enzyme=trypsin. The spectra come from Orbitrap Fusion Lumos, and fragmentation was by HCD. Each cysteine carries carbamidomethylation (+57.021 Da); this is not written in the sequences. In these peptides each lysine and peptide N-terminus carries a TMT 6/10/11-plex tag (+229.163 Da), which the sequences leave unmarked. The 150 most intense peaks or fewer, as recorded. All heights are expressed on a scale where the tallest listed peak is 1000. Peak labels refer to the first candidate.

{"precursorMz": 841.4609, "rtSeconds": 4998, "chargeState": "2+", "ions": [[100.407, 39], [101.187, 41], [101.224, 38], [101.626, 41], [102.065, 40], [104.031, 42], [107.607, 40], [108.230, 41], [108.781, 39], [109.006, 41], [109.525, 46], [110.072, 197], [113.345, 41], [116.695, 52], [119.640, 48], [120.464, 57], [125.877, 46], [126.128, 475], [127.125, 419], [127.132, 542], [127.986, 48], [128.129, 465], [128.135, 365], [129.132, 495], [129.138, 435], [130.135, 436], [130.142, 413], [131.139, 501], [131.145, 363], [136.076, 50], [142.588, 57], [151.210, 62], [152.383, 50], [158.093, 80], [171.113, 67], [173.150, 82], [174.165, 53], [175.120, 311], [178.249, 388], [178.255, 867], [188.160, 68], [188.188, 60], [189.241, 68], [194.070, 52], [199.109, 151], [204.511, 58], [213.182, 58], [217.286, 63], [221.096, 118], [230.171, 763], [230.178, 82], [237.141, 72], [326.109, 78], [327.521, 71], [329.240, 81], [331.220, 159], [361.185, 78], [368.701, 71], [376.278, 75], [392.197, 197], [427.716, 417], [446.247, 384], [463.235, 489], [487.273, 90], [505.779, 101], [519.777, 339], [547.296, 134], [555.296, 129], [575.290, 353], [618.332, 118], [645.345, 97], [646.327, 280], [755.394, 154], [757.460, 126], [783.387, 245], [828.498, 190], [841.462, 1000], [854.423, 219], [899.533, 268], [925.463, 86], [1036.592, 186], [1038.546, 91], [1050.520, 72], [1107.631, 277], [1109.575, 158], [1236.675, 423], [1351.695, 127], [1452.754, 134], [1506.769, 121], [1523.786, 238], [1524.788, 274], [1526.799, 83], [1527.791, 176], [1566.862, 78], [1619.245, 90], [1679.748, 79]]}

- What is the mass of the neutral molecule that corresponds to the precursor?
  1680.907 Da. Working: subtract the proton mass 1.00728 from the m/z, then multiply by 2.

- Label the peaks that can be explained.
  175.120 (y1) | 361.185 (y3) | 757.460 (y7) | 828.498 (y8) | 899.533 (y9) | 1036.592 (y10) | 1107.631 (y11) | 1236.675 (y12) | 1351.695 (y13) | 331.220 (b1) | 446.247 (b2) | 575.290 (b3) | 646.327 (b4) | 783.387 (b5) | 854.423 (b6) | 925.463 (b7) | 463.235 (b7 2+) | 1038.546 (b8) | 519.777 (b8 2+) | 1109.575 (b9) | 555.296 (b9 2+) | 158.093 (y1-NH3) | 547.296 (a3) | 618.332 (a4) | 755.394 (a5) | 841.462 (precursor 2+) | 171.113 (internal-AV) | 110.072 (immonium H) | 230.171 (whole tag) | 126.128 (tag reporter) | 127.125 (tag reporter) | 127.132 (tag reporter) | 128.129 (tag reporter) | 128.135 (tag reporter) | 129.132 (tag reporter) | 129.138 (tag reporter) | 130.135 (tag reporter) | 130.142 (tag reporter) | 131.139 (tag reporter) | 131.145 (tag reporter)

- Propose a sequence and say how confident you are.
  TDEAHAALAVLGER - 99%

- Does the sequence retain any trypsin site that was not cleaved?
  None present.

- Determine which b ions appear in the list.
  b1, b2, b3, b4, b5, b6, b7, b8 and b9.

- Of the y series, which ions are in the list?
  y1, y3, y7, y8, y9, y10, y11, y12 and y13.

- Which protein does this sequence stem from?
  Farnesyl diphosphate synthase (Dhaf_3491, B8FQ48), residues 261 to 274.